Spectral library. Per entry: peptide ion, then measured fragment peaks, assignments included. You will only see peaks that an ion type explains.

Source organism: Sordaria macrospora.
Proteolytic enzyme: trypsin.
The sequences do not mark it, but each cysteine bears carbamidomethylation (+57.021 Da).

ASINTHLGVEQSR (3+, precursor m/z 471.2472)
102.055	3	imm. E
110.071	27	imm. H
159.076	17	b2
173.128	44	internal-SI-CO
175.119	10	y1
183.113	3	internal-SI-H2O
201.123	9	internal-SI
216.097	2	internal-NT
228.133	5	internal-IN
239.114	9	internal-TH
251.151	7	internal-HL
254.150	5	b3-H2O
262.151	3	y2
315.168	4	internal-SIN
335.145	4	internal-NTH-H2O
352.199	3	internal-THL
353.156	14	internal-NTH
390.209	9	y3
438.243	5	b9-H2O++
466.242	9	internal-INTH
513.772	10	y9++
519.252	17	y4
561.783	5	y10-H2O++
562.280	14	y10-NH3++
570.791	33	y10++
618.323	11	y5
627.332	17	y11++
661.841	5	y12-H2O++
662.332	4	y12-NH3++
675.342	100	y6
788.426	70	y7
925.482	66	y8
1026.524	11	y9
1140.574	4	y10
1340.689	28	y12
ID confidence: confident, 99%

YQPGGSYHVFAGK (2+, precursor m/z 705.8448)
110.072	6	imm. H
120.081	2	imm. F
129.102	15	y1-H2O
130.086	4	y1-NH3
136.076	100	imm. Y
147.113	8	y1
155.081	4	internal-PG
204.134	7	y2
212.103	2	internal-PGG
264.133	2	a2
275.103	18	b2-NH3
275.171	10	y3
292.129	34	b2
422.241	10	y4
521.310	4	y5
560.284	21	y11++
599.257	16	internal-PGGSYH
658.367	9	y6
965.481	11	y9
1022.503	17	y10
1101.533	6	y11-H2O
1119.560	79	y11
ID confidence: confident, 99%